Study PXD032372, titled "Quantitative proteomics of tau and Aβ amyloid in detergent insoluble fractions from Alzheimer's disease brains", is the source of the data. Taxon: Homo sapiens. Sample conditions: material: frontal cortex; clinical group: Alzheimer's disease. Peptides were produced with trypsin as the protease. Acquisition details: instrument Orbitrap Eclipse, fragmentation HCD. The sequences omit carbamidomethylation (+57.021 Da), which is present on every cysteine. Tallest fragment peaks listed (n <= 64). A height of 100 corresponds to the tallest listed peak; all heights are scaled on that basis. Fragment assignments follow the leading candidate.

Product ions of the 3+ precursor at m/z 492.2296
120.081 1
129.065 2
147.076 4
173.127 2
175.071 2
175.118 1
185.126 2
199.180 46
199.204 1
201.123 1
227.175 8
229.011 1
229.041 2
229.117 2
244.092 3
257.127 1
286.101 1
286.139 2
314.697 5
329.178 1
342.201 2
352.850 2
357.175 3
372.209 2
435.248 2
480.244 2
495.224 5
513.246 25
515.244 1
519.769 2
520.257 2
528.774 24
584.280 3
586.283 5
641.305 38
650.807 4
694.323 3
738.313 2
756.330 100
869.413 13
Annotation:
- y1 +R, 175.118
- y5^2, 314.697
- y6^2 +D, 372.209
- y8^2 +TD, 480.244
- y9^2 +P, 528.774
- y10^2 +D, 586.283
- y11^2 +E, 650.807
- y12^2 +S, 694.323
- b2 +SS, 175.071
- y9-H2O^2, 519.769
- y9-NH3^2, 520.257
- b3-H2O, 286.101
- a2, 147.076
Proposed peptide: SSEDPTDDSRLPR
Posterior probability: 0.99
Modifications: none; Molecular formula: C58H95N19O26; Theoretical neutral mass: 1473.6696 Da; Matched intensity: 17%; Bonds covered: 8 of 12; Species: Homo sapiens